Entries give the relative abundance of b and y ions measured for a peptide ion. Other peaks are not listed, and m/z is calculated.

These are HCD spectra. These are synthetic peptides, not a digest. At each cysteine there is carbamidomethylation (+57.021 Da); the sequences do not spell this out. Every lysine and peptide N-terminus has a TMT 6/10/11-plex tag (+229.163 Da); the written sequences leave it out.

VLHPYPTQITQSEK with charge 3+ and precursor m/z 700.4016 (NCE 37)
290.194: 23 b3++, 329.239: 19 b1+
338.721: 9 b4++, 376.276: 29 y1+
420.252: 24 b5++, 442.323: 48 b2+
505.318: 17 y2+, 519.303: 7 b7++
579.382: 100 b3+, 583.332: 11 b8++
592.350: 45 y3+, 630.854: 5 y9++
639.874: 4 b9++, 676.434: 7 b4+
690.398: 1 b10++, 720.409: 24 y4+
821.457: 49 y5+, 839.498: 31 b5+
934.541: 14 y6+, 936.550: 1 b6+
1062.599: 4 y7+, 1163.647: 3 y8+
1165.657: 1 b8+, 1260.700: 7 y9+

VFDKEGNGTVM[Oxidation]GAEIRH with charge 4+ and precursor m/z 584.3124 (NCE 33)
156.077: 63 y1+, 277.656: 2 y4++
312.178: 6 y2+, 313.174: 5 y5++
329.239: 10 b1+, 341.685: 3 y6++
415.203: 14 y7++, 425.262: 25 y3+
464.737: 5 y8++, 474.800: 32 b4++
476.307: 6 b2+, 539.321: 36 b5++
554.305: 28 y4+, 567.832: 31 b6++
591.334: 18 b3+, 624.853: 32 b7++
625.342: 34 y5+, 653.364: 70 b8++
682.363: 100 y6+, 703.888: 93 b9++
727.058: 4 b16+++, 753.422: 32 b10++
826.940: 3 b11++, 829.398: 30 y7+
855.450: 2 b12++, 928.467: 5 y8+

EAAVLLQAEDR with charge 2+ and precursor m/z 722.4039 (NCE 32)
175.119: 100 y1+, 290.146: 52 y2+
359.213: 56 b1+, 419.188: 4 y3+
430.250: 32 b2+, 490.226: 9 y4+
501.287: 45 b3+, 600.355: 69 b4+
618.284: 11 y5+, 713.440: 88 b5+
731.368: 14 y6+, 826.524: 43 b6+
844.452: 27 y7+, 943.521: 21 y8+
954.582: 24 b7+, 1014.558: 25 y9+
1025.619: 11 b8+, 1085.595: 49 y10+
1154.662: 19 b9+, 1269.689: 32 b10+

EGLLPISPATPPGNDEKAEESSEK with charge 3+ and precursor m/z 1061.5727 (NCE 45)
359.213: 23 b1+, 376.276: 14 y1+
416.234: 71 b2+, 505.318: 4 y2+
529.318: 100 b3+, 592.350: 5 y3+
642.402: 64 b4+, 679.382: 8 y4+
683.385: 1 y8++, 739.455: 7 b5+
747.906: 2 y9++, 808.425: 5 y5+
852.539: 6 b6+, 862.441: 1 y11++
937.468: 4 y6+, 988.005: 3 y14++
1008.505: 6 y7+, 1038.528: 2 y15++
1339.700: 1 b22++, 1365.763: 1 y8+
1494.805: 1 y9+

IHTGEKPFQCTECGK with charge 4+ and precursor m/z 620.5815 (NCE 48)
188.642: 1 y1++, 240.660: 27 b2++
291.184: 15 b3++, 297.168: 2 y3++
319.695: 18 b4++, 343.254: 86 b1+
375.566: 25 b6+++, 376.276: 35 y1+
384.216: 17 b5++, 407.917: 5 b7+++
433.297: 100 y2+, 456.940: 1 b8+++
480.313: 49 b2+, 562.845: 50 b6++
581.361: 8 b3+, 593.328: 65 y3+
611.371: 3 b7++, 638.382: 8 b4+
684.906: 5 b8++, 722.370: 17 y4+
748.935: 2 b9++, 767.425: 19 b5+
823.418: 7 y5+, 983.449: 2 y6+

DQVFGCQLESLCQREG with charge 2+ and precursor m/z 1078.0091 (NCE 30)
345.197: 100 b1+, 361.183: 10 y3+
473.256: 59 b2+, 489.242: 12 y4+
572.324: 75 b3+, 649.272: 17 y5+
719.393: 60 b4+, 762.356: 12 y6+
776.414: 13 b5+, 849.388: 55 y7+
936.445: 16 b6+, 975.972: 24 b14++
978.431: 22 y8+, 1040.493: 36 b15++
1064.503: 25 b7+, 1091.515: 13 y9+
1177.587: 21 b8+, 1219.574: 12 y10+
1306.630: 35 b9+, 1379.604: 8 y11+
1393.662: 9 b10+, 1436.626: 37 y12+
1506.746: 10 b11+, 1583.694: 41 y13+
1682.762: 13 y14+, 1810.821: 21 y15+

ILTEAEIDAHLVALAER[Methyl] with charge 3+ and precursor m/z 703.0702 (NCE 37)
189.135: 38 y1+, 318.177: 3 y2+
343.254: 21 b1+, 389.214: 10 y3+
456.338: 16 b2+, 461.777: 21 y8++
497.296: 8 y9++, 502.298: 16 y4+
554.809: 4 y10++, 557.386: 13 b3+
573.336: 50 y5+, 611.351: 3 y11++
661.861: 31 b10++, 672.404: 100 y6+
686.429: 38 b4+, 711.391: 2 y13++
718.403: 12 b11++, 757.466: 34 b5+
767.938: 5 b12++, 785.488: 69 y7+
803.456: 4 b13++, 826.436: 1 y15++
886.508: 55 b6+, 922.547: 15 y8+
993.584: 7 y9+, 999.592: 7 b7+
1108.611: 10 y10+, 1114.619: 37 b8+
1185.656: 33 b9+, 1221.695: 3 y11+
1421.775: 1 y13+

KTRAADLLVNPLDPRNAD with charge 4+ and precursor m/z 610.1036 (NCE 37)
134.045: 1 y1+, 367.898: 23 b6+++
405.592: 7 b7+++, 422.792: 1 b3++
443.287: 9 b8+++, 449.225: 5 y8++
475.226: 1 y4+, 476.310: 2 b9+++
514.324: 4 b10+++, 551.343: 56 b6++
572.279: 100 y5+, 607.885: 32 b7++
664.427: 32 b8++, 687.306: 3 y6+
713.961: 9 b9++, 770.982: 9 b10++
800.390: 1 y7+, 897.442: 4 y8+
1011.485: 1 y9+

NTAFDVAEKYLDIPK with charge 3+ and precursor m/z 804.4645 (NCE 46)
344.213: 29 b1+, 376.276: 35 y1+
445.261: 23 b2+, 473.328: 100 y2+
516.298: 22 b3+, 586.413: 18 y3+
663.366: 10 b4+, 667.926: 1 y7++
701.440: 3 y4+, 717.903: 5 b9++
778.393: 50 b5+, 799.435: 2 b10++
814.524: 3 y5+, 877.462: 11 b6+
913.490: 7 b12++, 948.499: 9 b7+
1077.541: 7 b8+

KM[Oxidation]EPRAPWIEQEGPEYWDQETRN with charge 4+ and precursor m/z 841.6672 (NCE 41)
133.061: 11 y1+, 289.162: 14 y2+
294.218: 5 b1++, 390.210: 68 y3+
428.921: 2 b7+++, 432.257: 10 b3++
490.948: 16 b8+++, 528.643: 11 b9+++
558.834: 6 b5++, 571.657: 29 b10+++
587.428: 18 b1+, 614.343: 12 b11+++
642.879: 6 b7++, 647.311: 100 y5+
657.357: 8 b12+++, 676.364: 9 b13+++
735.918: 28 b8++, 762.338: 75 y6+
792.460: 14 b9++, 856.982: 23 b10++
863.506: 10 b3+, 921.011: 7 b11++
948.417: 47 y7+, 985.532: 9 b12++
1014.043: 10 b13++, 1111.480: 31 y8+
1240.523: 10 y9+, 1337.576: 7 y10+
1394.597: 9 y11+

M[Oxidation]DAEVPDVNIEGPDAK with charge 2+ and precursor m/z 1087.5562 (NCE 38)
376.276: 37 y1+, 377.206: 4 b1+
447.313: 100 y2+, 492.233: 9 b2+
562.340: 4 y3+, 563.270: 6 b3+
659.393: 28 y4+, 692.312: 27 b4+
716.414: 52 y5+, 791.381: 10 b5+
845.457: 21 y6+, 958.541: 9 y7+
1003.460: 3 b7+, 1072.584: 6 y8+
1171.652: 9 y9+, 1216.572: 2 b9+
1286.679: 2 y10+, 1383.732: 14 y11+

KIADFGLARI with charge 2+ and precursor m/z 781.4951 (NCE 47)
132.102: 3 y1+, 288.203: 12 y2+
359.240: 14 y3+, 472.324: 4 y4+
517.326: 23 b5++, 529.346: 10 y5+
545.837: 66 b6++, 587.428: 55 b1+
602.379: 9 b7++, 637.897: 5 b8++
676.414: 100 y6+, 700.512: 16 b2+
771.549: 9 b3+, 791.441: 4 y7+
862.478: 18 y8+, 886.576: 45 b4+
975.562: 6 y9+, 1033.645: 5 b5+
1090.666: 17 b6+

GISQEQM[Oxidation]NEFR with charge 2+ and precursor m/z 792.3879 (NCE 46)
175.119: 97 y1+, 287.192: 100 b1+
322.187: 98 y2+, 400.276: 70 b2+
451.230: 7 y3+, 487.308: 58 b3+
565.273: 21 y4+, 615.366: 69 b4+
744.409: 66 b5+, 872.468: 24 b6+